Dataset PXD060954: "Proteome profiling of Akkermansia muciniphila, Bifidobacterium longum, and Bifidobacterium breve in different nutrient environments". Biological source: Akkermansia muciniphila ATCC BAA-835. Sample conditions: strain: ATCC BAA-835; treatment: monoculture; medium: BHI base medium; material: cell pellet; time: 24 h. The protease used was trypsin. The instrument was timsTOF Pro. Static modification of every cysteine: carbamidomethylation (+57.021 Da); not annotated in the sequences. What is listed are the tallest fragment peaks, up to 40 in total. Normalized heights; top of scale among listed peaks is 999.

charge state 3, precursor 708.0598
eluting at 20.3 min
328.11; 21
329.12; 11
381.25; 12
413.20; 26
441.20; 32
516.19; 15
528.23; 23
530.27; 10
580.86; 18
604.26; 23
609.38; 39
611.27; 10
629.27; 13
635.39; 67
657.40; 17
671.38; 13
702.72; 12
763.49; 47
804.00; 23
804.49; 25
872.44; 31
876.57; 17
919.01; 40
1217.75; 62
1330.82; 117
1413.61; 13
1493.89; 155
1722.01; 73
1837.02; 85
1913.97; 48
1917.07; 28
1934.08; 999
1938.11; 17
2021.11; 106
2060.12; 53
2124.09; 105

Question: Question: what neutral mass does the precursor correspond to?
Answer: (m/z − 1.00728) × 3 = 2121.158 Da.

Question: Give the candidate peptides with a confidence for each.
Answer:
1. TSPDDIYLGGNLIKPLHLR 99%

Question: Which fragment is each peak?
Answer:
y5 635.39
y6 763.49
y7 876.57
y10++ 580.86
y11 1217.75
y11++ 609.38
y12 1330.82
y13 1493.89
y14++ 804.00
y15 1722.01
y16 1837.02
y16++ 919.01
y17 1934.08
y18 2021.11
b5 516.19
b6 629.27
y12-NH3++ 657.40
y17-NH3 1917.07
b6-H2O 611.27
PDD internal 328.11
PDDI internal 441.20
PDDIY internal 604.26
y14++ isotope 804.49

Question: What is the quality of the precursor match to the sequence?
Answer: The mass error is -0.3 ppm, as the calculated m/z is 708.0600.

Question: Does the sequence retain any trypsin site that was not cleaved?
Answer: It has none.

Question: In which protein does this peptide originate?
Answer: Transcription termination factor Rho (rho, B2UR37), residues 133 to 151.